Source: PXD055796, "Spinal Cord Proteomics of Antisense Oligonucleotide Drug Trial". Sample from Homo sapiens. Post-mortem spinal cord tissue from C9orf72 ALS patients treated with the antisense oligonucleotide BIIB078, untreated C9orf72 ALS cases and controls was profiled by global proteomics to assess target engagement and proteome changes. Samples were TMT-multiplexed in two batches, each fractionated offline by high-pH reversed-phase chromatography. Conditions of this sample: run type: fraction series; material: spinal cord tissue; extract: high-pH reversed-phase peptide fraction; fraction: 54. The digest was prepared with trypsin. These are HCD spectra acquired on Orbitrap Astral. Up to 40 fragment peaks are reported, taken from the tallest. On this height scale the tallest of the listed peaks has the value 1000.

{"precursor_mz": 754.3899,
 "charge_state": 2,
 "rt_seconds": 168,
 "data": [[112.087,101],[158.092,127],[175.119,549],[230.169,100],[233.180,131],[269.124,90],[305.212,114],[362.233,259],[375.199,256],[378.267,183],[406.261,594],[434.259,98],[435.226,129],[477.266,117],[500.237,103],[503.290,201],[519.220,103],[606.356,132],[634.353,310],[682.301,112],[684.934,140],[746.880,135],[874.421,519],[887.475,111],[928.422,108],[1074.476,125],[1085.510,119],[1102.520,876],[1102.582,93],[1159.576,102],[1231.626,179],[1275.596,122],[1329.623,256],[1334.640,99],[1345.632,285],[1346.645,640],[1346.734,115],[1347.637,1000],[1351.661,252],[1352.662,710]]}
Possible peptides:
  (tmtpro)-TPMPSSVEAER (confidence 90%)
Molecular formula: C57[13C]7H107N15[15N]2O22S
Calculated mass: 1506.7673 Da
Error: -1.3 ppm
Intensity explained: 39%
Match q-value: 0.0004
From protein: Nuclear distribution protein nudE homolog 1 (NDE1, Q9NXR1)
Protein positions: 191-201
Order taken from the database: P2-M3, P4-E8, A9-E10
Peaks accounted for: 1102.520 [y10] | 406.261 [b1] | 175.119 [y1] | 874.421 [y8] | 634.353 [b3] | 375.199 [y3] | 378.267 [a1] | 606.356 [a3] | 158.092 [y1-NH3] | 305.212 [whole tag] | 500.237 [int(PSSVE)] | 112.087 [imm(R-NH3)]